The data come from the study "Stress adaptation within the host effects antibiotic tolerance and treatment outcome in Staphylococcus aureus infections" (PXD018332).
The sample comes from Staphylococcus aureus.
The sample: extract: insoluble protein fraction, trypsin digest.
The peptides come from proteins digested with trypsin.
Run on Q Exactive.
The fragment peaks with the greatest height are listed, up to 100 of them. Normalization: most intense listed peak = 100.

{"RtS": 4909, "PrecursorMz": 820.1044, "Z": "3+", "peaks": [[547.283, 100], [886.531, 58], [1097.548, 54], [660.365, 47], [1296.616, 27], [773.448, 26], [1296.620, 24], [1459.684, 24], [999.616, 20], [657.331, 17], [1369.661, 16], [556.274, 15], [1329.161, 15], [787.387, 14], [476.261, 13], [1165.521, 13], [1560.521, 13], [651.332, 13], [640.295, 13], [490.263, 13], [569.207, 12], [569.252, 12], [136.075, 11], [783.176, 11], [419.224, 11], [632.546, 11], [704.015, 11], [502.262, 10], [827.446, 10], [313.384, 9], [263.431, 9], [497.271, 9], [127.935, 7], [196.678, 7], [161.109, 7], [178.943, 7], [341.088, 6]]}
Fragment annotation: 136.075 imm(Y), 419.224 y5, 476.261 b5-18, 490.263 y6, 547.283 y7, 556.274 b10^2, 569.252 internal PDLEN, 640.295 b12-17^2, 657.331 b6, 660.365 y8, 773.448 y9, 886.531 y10, 999.616 y11, 1296.620 b12, 1459.684 b13
Proposed peptide: GLHSVYPDLENAYILILGAGGASK, 0.90
Modified residues: none; Chemical formula: C112H176N28O34; Calculated mass: 2457.2904 Da; Precursor mass error: +0.4 ppm; Intensity explained: 58%; Bonds covered: 10 of 23; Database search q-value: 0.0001; Source protein: Shikimate dehydrogenase (NADP(+)) (aroE, P63593); Position in protein: 107-130; Protein's organism: Staphylococcus aureus; Neutral mass: 2457.291 Da; Order not shown by the fragments: G1-Y6, P7-E10, N11-A12, G20-K24